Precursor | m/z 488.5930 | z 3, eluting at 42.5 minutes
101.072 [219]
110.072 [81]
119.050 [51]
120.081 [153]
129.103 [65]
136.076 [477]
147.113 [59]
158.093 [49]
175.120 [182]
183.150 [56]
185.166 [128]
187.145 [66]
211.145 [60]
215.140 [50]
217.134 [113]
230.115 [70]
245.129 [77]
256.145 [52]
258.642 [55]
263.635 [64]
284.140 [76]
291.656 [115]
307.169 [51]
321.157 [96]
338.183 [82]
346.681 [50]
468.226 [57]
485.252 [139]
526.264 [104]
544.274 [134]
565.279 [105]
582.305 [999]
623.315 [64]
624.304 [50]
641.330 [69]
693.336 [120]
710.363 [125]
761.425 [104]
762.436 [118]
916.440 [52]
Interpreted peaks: 175.12: y1, 338.18: y2, 485.25: y3, 582.31: y4, 291.66: y4^2, 710.36: y5, 215.14: b2, 544.27: b5, 641.33: b6, 158.09: y1-NH3, 321.16: y2-NH3, 468.23: y3-NH3, 565.28: y4-NH3, 693.34: y5-NH3, 526.26: b5-H2O, 623.32: b6-H2O, 624.30: b6-NH3, 187.15: a2, 183.15: PL-CO internal, 211.15: PL internal, 217.13: PF-CO internal, 230.12: TQ internal, 245.13: PF internal, 101.07: imm(Q), 120.08: imm(F), 136.08: imm(Y)
Hits:
#1 ITQNSPLQPFYR 99%
Mods: none
Formula: C67H102N18O19
Calculated monoisotopic mass: 1462.7569 Da
Mass error: +0.2 ppm
Explained intensity: 79%
Bonds covered: 8 of 11
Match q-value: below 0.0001

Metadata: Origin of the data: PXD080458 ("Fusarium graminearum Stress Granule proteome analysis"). The sample is from Fusarium graminearum. Experimental condition: extract: stress granule-enriched fraction. The peptides come from proteins digested with trypsin. Which instrument? Q Exactive.